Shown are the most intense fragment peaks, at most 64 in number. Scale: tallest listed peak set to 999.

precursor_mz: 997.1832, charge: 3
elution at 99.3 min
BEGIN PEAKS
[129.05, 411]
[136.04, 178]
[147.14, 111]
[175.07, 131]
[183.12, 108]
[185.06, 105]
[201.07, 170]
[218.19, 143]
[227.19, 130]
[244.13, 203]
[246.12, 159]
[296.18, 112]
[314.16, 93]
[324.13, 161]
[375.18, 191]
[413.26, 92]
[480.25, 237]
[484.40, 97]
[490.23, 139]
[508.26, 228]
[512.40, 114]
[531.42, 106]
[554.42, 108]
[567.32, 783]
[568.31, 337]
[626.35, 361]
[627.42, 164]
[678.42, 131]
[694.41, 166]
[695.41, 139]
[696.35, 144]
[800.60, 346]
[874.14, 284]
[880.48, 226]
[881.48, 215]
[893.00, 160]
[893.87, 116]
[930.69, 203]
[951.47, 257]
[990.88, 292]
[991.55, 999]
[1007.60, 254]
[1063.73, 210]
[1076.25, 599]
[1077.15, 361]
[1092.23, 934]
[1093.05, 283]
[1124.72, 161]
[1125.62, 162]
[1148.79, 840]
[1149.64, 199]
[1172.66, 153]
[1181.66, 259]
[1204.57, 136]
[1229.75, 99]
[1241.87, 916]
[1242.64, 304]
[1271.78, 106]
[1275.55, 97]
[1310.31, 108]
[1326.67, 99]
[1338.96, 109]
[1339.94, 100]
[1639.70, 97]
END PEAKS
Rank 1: EALGHWLGLLNADGWIGREQILGDEAR
Conf.: 0.99
PTMs: none
Formula: C133H205N39O40
Calculated monoisotopic mass: 2988.5206 Da
Cleavages seen: 14 of 26
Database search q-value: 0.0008
Source protein: Mannosyl-oligosaccharide glucosidase (MOGS, Q13724)
Measured neutral mass: 2988.528 Da
Fragment matches:
991.55 → parent-H2O+++
1092.23 → y20++
1241.87 → y22++
1148.79 → y21++
800.60 → y14++
874.14 → b16++ or y23+++
480.25 → a5 or b9-H2O++
508.26 → b5
1063.73 → y19++
930.69 → y25+++
375.18 → y3
201.07 → b2
694.41 → b6
246.12 → y2
696.35 → b13++
490.23 → y4
1204.57 → b11
175.07 → y1
296.18 → b3-H2O
1338.96 → y24++
1310.31 → y23++
183.12 → b2-H2O
1275.55 → b12
314.16 → b3

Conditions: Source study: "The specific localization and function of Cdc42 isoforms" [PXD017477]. The origin of the sample is Homo sapiens. The sample: strain: HEK; material: cell lysate; extract: GFP-Trap immunoprecipitation, on-bead trypsin/LysC digest; time: 2 days after transfection. The protease used was trypsin. Precursors were fragmented using HCD; instrument: Orbitrap Fusion. The fragment scans are low resolution (about ±0.5 m/z).